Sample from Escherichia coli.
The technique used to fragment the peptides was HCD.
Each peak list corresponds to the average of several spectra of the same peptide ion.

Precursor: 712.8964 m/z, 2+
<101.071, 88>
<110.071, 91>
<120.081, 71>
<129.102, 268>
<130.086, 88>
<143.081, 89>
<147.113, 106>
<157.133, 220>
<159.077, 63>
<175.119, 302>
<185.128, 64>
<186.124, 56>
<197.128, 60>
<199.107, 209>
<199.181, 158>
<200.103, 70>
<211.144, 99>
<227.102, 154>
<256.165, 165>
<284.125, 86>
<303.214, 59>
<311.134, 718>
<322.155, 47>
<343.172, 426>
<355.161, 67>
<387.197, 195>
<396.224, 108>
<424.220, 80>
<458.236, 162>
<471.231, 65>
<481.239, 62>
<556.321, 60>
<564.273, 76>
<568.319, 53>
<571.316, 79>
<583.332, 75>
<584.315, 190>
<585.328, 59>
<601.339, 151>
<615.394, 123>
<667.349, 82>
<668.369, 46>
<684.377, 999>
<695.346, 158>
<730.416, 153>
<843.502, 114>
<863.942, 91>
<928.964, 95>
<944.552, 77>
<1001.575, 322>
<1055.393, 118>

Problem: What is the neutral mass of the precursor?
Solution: (m/z − 1.00728) × 2 = 1423.778 Da.

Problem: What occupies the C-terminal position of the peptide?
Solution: R (arginine).

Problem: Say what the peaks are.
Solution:
| m/z | ion |
|---|---|
| 101.071 | Imm-Q |
| 175.119 | y1 |
| 303.214 | y2 |
| 311.134 | b3 |
| 396.224 | a4 |
| 424.220 | b4 |
| 481.239 | b5 |
| 564.273 | b6-H2O |
| 615.394 | y5 |
| 730.416 | y6 |
| 843.502 | y7 |
| 944.552 | y8 |
| 1001.575 | y9 |

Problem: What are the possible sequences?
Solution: Q(-17.03)AQIGTIDAQIKR (very high, 99%)